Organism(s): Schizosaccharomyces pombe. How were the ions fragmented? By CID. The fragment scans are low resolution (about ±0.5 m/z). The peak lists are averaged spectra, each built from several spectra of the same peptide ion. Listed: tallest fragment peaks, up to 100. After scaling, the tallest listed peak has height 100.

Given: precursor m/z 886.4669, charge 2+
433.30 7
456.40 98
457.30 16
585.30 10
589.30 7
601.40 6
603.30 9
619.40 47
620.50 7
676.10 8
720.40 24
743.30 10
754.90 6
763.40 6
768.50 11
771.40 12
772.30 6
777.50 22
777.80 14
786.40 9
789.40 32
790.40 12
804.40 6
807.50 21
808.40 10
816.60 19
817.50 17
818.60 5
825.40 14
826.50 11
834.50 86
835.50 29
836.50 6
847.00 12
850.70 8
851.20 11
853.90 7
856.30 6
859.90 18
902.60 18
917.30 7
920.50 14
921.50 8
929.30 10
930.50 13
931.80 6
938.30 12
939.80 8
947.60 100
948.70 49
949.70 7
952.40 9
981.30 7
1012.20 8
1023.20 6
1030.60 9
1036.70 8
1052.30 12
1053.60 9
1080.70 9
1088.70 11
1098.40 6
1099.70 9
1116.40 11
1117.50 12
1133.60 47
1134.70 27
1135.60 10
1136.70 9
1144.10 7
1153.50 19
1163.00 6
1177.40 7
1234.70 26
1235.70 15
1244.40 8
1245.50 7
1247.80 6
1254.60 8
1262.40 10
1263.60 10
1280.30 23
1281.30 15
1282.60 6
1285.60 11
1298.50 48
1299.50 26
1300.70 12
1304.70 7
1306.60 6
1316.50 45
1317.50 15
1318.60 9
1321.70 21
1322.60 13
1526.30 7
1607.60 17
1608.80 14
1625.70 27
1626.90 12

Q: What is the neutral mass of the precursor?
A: The neutral mass is 1770.919 Da, from (m/z − 1.00728) × 2.

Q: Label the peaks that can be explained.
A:
456.40,y4
619.40,y5 +Y
720.40,y6 +T
834.50,y7 +N
947.60,y8 +L
1133.60,y9 +W
1234.70,y10 +T
1321.70,y11 +S
786.40,y13^2 +SY
825.40,b7
938.30,b8 +L
1153.50,b10 +NT
1316.50,b11 +Y
1625.70,b14 +PLV
601.40,y5-18
930.50,y8-17
1304.70,y11-17
433.30,b4-18
920.50,b8-18
1298.50,b11-18
457.30,y4 isotope
620.50,y5 isotope
835.50,y7 isotope
921.50,b8-18 isotope
948.70,y8 isotope
1134.70,y9 isotope
1235.70,y10 isotope
1299.50,b11-18 isotope
1317.50,b11 isotope
1322.60,y11 isotope

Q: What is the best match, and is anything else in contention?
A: SLSYSTWLNTYPLVK
Estimated confidence: 99%

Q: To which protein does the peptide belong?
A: Vacuolar protein sorting-associated protein 33 (vps33, Q9P7V6), residues 449 to 463.

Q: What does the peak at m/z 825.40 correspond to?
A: m/z 825.40 is due to b7, that is, the first 7 residues (SLSYSTW), charge 1+.